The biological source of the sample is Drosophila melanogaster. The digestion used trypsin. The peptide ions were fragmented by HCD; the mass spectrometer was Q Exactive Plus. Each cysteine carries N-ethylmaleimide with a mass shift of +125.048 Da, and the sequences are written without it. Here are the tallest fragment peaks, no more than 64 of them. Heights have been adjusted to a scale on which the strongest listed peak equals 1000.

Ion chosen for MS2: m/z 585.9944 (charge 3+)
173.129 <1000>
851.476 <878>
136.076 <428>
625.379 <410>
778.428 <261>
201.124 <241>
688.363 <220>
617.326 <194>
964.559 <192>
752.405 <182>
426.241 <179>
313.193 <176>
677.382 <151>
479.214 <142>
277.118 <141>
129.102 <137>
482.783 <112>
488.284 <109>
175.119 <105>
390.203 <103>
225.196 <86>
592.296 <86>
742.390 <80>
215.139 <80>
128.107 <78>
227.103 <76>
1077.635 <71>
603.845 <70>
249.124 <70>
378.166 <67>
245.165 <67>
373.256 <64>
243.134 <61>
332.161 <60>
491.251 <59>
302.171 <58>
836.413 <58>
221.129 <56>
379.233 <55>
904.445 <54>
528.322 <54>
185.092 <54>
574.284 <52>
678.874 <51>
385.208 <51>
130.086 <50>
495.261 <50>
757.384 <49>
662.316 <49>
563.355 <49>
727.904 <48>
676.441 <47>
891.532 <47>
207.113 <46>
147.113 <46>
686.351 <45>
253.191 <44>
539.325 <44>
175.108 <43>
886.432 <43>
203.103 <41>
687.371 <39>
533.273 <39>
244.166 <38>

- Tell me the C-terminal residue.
  Arginine (R).

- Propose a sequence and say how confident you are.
    SITTFEILPEPPQKR [99%]

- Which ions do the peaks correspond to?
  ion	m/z
y1	175.119
y4	528.322
y5	625.379
y5^2+	313.193
y7	851.476
y7^2+	426.241
y8	964.559
y8^2+	482.783
y9	1077.635
y9^2+	539.325
y10^2+	603.845
y11^2+	677.382
y12^2+	727.904
y13^2+	778.428
b2	201.124
b3	302.171
b4-H2O	385.208
a2	173.129
TT-CO internal	175.108
TT-H2O internal	185.092
TT internal	203.103
IT internal	215.139
TF-CO internal	221.129
PE internal	227.103
TF internal	249.124
FE internal	277.118
TFE internal	378.166
FEI internal	390.203
TTFE internal	479.214
TFEI internal	491.251
Probably mixed in: ELKEGFAEYAEDVVR, charge 3, m/z 585.62; its peaks: b2 243.134, y3 373.256, y4 488.284, y5 617.326, y6 688.363, b8 904.445